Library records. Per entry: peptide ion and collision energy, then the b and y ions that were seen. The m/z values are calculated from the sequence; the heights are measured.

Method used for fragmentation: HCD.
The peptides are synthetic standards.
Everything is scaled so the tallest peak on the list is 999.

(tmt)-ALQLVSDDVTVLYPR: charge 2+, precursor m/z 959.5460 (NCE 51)
175.119	280	y1
272.172	250	y2
301.207	999	b1
414.291	450	b2
435.235	40	y3
542.350	490	b3
548.319	30	y4
655.434	180	b4
754.502	50	b5
847.504	20	y7
956.561	10	b7
1071.588	40	b8

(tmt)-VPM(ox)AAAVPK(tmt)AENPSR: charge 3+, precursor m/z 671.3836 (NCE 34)
175.119	150	y1
329.239	999	b1
359.204	60	y3
473.247	120	y4
564.322	330	y8^2+
573.327	20	b3
602.289	20	y5
613.856	60	y9^2+
649.375	70	y10^2+
670.412	20	b9^2+
673.326	30	y6
684.893	50	y11^2+
705.931	10	b10^2+
715.401	20	b5
720.412	80	y12^2+
770.452	40	b11^2+
786.438	60	b6
793.930	10	y13^2+
827.474	20	b12^2+
842.456	300	y14^2+
885.507	30	b7
919.516	20	b14^2+
1127.637	120	y8
1226.705	10	y9

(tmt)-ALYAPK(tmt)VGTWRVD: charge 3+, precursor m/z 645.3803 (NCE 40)
134.045	40	y1
233.113	60	y2
301.207	999	b1
389.214	80	y3
414.291	859	b2
551.855	639	b6^2+
575.294	100	y4
577.355	779	b3
595.348	50	y8^2+
601.389	220	b7^2+
629.900	310	b8^2+
643.875	579	y9^2+
648.392	609	b4
679.393	260	y10^2+
680.424	440	b9^2+
733.363	280	y6
760.925	200	y11^2+
773.463	250	b10^2+
817.467	240	y12^2+
832.431	160	y7
1189.689	50	y8
1286.742	220	y9
1357.779	90	y10

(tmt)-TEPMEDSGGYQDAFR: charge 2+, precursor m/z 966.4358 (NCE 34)
175.119	310	y1
322.187	60	y2
331.218	380	b1
393.224	919	y3
460.260	999	b2
508.251	60	y4
557.313	50	b3
558.241	10	y10^2+
636.310	30	y5
688.354	80	b4
736.809	20	y13^2+
799.373	20	y6
817.396	100	b5
856.395	30	y7
913.416	60	y8
932.423	300	b6
1000.448	430	y9
1019.455	40	b7
1076.477	30	b8
1115.475	90	y10
1133.498	70	b9
1244.518	30	y11
1296.562	30	b10
1375.558	20	y12
1424.620	20	b11
1472.611	190	y13
1539.647	40	b12
1601.654	20	y14

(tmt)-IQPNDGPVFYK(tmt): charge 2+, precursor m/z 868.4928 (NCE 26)
343.254	420	b1
376.276	250	y1
441.768	10	y5^2+
471.313	819	b2
539.339	200	y2
568.366	20	b3
633.340	50	y9^2+
682.409	40	b4
686.407	220	y3
697.369	30	y10^2+
785.476	10	y4
797.435	999	b5
854.457	80	b6
882.529	90	y5
939.550	959	y6
1050.578	80	b8
1054.577	60	y7
1168.620	30	y8
1197.646	80	b9
1265.673	519	y9
1360.710	60	b10
1393.731	90	y10

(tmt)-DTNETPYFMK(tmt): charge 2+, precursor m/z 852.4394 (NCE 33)
345.197	460	b1
376.276	729	y1
446.245	220	b2
507.316	280	y2
560.288	250	b3
654.385	310	y3
689.330	639	b4
790.378	849	b5
914.501	999	y5
1015.548	300	y6
1050.494	140	b7
1197.562	160	b8
1258.634	100	y8
1328.603	110	b9
1359.682	90	y9

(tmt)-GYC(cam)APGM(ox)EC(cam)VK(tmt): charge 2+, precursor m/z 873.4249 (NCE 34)
287.192	258	b1
376.276	719	y1
450.255	354	b2
475.344	193	y2
533.267	43	y7^2+
568.786	32	y8^2+
610.286	719	b3
635.375	344	y3
681.323	999	b4
764.417	161	y4
778.376	43	b5
835.397	86	b6
1065.527	344	y7
1111.475	43	b8
1136.564	64	y8
1271.506	32	b9
1296.595	86	y9
1370.574	64	b10

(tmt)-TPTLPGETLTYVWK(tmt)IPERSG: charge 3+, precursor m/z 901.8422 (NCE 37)
319.172	191	y3
331.218	864	b1
508.309	56	y7^2+
529.318	348	b3
545.268	573	y5
601.348	168	y8^2+
642.402	999	b4
650.882	67	y9^2+
658.352	247	y6
732.414	90	y10^2+
782.938	67	y11^2+
890.004	101	y13^2+
925.519	225	b7
1015.610	180	y7
1023.587	180	b14^2+
1026.567	146	b8
1031.562	550	y16^2+
1088.104	79	y17^2+
1138.628	56	y18^2+
1139.651	79	b9
1187.154	236	y19^2+
1201.689	359	y8
1300.757	202	y9
1463.821	135	y10
1564.869	112	y11

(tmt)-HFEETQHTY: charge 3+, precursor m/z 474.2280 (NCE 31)
182.081	120	y1
184.118	100	b1^2+
257.652	90	b2^2+
283.129	150	y2
322.174	270	b3^2+
367.229	999	b1
386.695	160	b4^2+
420.188	110	y3
437.219	130	b5^2+
501.248	100	b6^2+
514.298	220	b2
569.778	50	b7^2+
620.301	10	b8^2+
643.340	170	b3
649.294	50	y5
772.383	110	b4
778.337	110	y6
873.430	130	b5
907.379	50	y7
1001.489	200	b6

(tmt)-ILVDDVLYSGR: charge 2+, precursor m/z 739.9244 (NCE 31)
175.119	110	y1
232.140	60	y2
319.172	70	y3
343.254	799	b1
456.338	470	b2
482.236	60	y4
555.407	230	b3
595.320	60	y5
670.434	529	b4
694.388	979	y6
785.461	999	b5
809.415	589	y7
884.529	280	b6
924.442	220	y8
997.613	370	b7
1023.511	360	y9
1136.595	669	y10
1160.676	140	b8

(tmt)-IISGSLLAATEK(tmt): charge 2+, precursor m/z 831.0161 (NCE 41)
343.254	999	b1
376.276	480	y1
456.338	350	b2
505.318	170	y2
543.370	160	b3
600.392	110	b4
606.366	210	y3
677.403	190	y4
687.424	300	b5
748.440	180	y5
800.508	220	b6
861.524	80	y6
913.592	160	b7
974.608	30	y7
984.629	110	b8
1055.666	40	b9
1061.640	20	y8
1118.662	30	y9
1156.714	10	b10
1205.694	60	y10
1318.778	40	y11